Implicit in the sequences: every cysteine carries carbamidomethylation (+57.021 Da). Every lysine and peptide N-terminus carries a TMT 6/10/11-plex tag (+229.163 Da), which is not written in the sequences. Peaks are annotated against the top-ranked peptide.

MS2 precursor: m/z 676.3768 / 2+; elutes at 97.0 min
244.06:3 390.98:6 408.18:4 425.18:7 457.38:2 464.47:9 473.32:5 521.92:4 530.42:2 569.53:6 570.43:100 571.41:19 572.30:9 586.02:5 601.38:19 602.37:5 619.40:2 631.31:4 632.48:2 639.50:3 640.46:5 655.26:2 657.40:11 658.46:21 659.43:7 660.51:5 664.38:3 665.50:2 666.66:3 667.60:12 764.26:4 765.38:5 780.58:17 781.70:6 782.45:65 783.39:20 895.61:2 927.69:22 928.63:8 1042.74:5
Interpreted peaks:
m/z 425.18: y3 +DQY
m/z 572.30: y4 +F
m/z 782.45: y6 +PL
m/z 895.61: y7 +L
m/z 457.38: b2 +NL
m/z 570.43: b3 +L
m/z 780.58: b5 +PL
m/z 927.69: b6 +F
m/z 1042.74: b7 +D
m/z 408.18: y3-NH3
m/z 765.38: y6-NH3
m/z 639.50: a4
m/z 571.41: b3 isotope
m/z 781.70: b5 isotope
m/z 783.39: y6 isotope
m/z 928.63: b6 isotope
Proposed peptide: NLLPLFDQY (prob. 99%)
Modified residues: only the fixed ones
Molecular formula: C62[13C]4H99N12[15N]O17
Share of listed intensity explained: 66%
Bond coverage: 5 of 8
Residues the ladder does not order: N1-L2, P4-L5, Q8-Y9

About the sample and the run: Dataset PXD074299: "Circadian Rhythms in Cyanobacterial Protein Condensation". The specimen is from Synechococcus elongatus PCC 7942 = FACHB-805. The sample: strain: PCC 7942; time: dawn; extract: insoluble pellet fraction. Enzyme: trypsin. Fragment spectra were generated by CID and measured on Orbitrap Fusion Lumos. Fragments were measured at unit resolution, so match them within 0.5 m/z.